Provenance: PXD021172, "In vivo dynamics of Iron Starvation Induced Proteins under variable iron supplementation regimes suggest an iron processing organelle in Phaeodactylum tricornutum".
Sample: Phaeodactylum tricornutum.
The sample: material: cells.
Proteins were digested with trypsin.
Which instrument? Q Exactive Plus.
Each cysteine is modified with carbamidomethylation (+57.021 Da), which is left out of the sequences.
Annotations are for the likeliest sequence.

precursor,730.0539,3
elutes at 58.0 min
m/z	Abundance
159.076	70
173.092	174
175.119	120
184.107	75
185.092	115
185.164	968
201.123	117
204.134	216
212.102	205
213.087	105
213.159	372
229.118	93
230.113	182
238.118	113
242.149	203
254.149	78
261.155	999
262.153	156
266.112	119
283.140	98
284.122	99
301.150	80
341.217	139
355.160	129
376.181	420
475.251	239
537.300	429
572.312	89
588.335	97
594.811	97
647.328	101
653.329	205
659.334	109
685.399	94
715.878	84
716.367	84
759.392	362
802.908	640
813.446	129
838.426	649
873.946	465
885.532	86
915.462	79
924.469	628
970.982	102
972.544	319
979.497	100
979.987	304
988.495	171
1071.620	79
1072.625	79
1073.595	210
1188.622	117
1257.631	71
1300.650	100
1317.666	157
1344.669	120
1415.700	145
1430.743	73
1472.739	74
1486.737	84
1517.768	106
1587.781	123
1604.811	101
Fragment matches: 204.134 -> y2, 261.155 -> y3, 376.181 -> y4, 475.251 -> y5, 588.335 -> y6, 1073.595 -> y10, 537.300 -> y10^2, 1188.622 -> y11, 594.811 -> y11^2, 1317.666 -> y12, 659.334 -> y12^2, 1430.743 -> y13, 715.878 -> y13^2, 1517.768 -> y14, 759.392 -> y14^2, 1604.811 -> y15, 802.908 -> y15^2, 838.426 -> y16^2, 873.946 -> y17^2, 924.469 -> y18^2, 988.495 -> y19^2, 213.159 -> b2, 341.217 -> b3, 1587.781 -> y15-17, 915.462 -> y18-18^2, 979.497 -> y19-18^2, 979.987 -> y19-17^2, 185.164 -> a2, 159.076 -> int(AS), 173.092 -> int(TA), 201.123 -> int(SI), 212.102 -> int(QT-18), 229.118 -> int(DL), 230.113 -> int(QT), 242.149 -> int(LQ), 283.140 -> int(QTA-18), 301.150 -> int(QTA)
Interpretation: VLQTAASSIEDLRSEIVDGGK
Reliability: 99%
Formula: C92H158N26O35
Calculated monoisotopic mass: 2187.1383 Da
Precursor error: +0.7 ppm
Cleavages seen: 15 of 20
Protein match: Uncharacterized protein (PTTT1_LOCUS23525, A0A8J9X434)
Taxon: Phaeodactylum tricornutum
Observed mass: 2187.140 Da
Residues the ladder does not order: V1-L2, L12-E15, G20-K21